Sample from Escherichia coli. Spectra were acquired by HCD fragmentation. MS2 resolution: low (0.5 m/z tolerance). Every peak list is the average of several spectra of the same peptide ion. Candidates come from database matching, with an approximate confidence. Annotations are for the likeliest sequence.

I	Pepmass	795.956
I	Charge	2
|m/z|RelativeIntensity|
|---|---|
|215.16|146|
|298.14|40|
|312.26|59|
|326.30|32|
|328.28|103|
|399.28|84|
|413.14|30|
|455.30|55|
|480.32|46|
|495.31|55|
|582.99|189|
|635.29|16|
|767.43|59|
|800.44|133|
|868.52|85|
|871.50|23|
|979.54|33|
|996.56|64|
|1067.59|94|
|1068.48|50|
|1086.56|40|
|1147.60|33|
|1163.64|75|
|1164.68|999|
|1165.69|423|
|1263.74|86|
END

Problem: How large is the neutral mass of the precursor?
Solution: A neutral mass of 1589.897 Da follows from (m/z − 1.00728) × 2.

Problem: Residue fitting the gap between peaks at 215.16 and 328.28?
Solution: The residue matching the gap of 113.12 is leucine or isoleucine (L/I), residue mass 113.08.

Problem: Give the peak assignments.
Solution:
- 480.32: y4
- 767.43: y7 +SAE
- 868.52: y8 +T
- 996.56: y9 +Q
- 1067.59: y10 +A
- 1164.68: y11 +P
- 582.99: y11++
- 1263.74: y12 +V
- 215.16: b2 +LT
- 328.28: b3 +I
- 979.54: y9-NH3
- 1147.60: y11-NH3
- 399.28: a4
- 1068.48: y10 iso1
- 1165.69: y11 iso1

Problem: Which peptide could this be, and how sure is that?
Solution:
1. LTIVPAQTSAEDVL[+6.0201]K (almost certain)